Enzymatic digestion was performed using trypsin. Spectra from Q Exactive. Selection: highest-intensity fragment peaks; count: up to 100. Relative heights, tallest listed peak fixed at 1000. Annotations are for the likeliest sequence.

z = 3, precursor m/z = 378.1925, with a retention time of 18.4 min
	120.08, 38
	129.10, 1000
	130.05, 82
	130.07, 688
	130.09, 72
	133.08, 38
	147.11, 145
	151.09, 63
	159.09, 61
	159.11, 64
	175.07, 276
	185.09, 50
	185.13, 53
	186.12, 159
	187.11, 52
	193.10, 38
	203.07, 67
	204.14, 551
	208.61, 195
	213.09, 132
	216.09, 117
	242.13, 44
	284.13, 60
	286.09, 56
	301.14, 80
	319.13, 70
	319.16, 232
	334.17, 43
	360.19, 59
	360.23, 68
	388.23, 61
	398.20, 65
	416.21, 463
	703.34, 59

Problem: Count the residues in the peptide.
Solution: It contains 10 residues.

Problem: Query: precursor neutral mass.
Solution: The expression (m/z − 1.00728) × 3 evaluates to 1131.556 Da.

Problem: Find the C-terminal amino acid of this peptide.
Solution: Lysine, i.e. K.

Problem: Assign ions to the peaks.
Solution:
- y1 +K, 147.11
- y2 +G, 204.14
- y3 +D, 319.16
- y4 +P, 416.21
- y4++, 208.61
- y6 +WT, 703.34
- b2 +DS, 203.07
- y1-H2O, 129.10
- y1-NH3, 130.09
- y2-H2O, 186.12
- y2-NH3, 187.11
- y4-H2O, 398.20
- b3-H2O, 284.13
- a2, 175.07
- internal PD-CO, 185.09
- internal PD, 213.09
- imm. W, 159.09

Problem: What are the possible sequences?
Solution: DSVKWTPDGK [confident]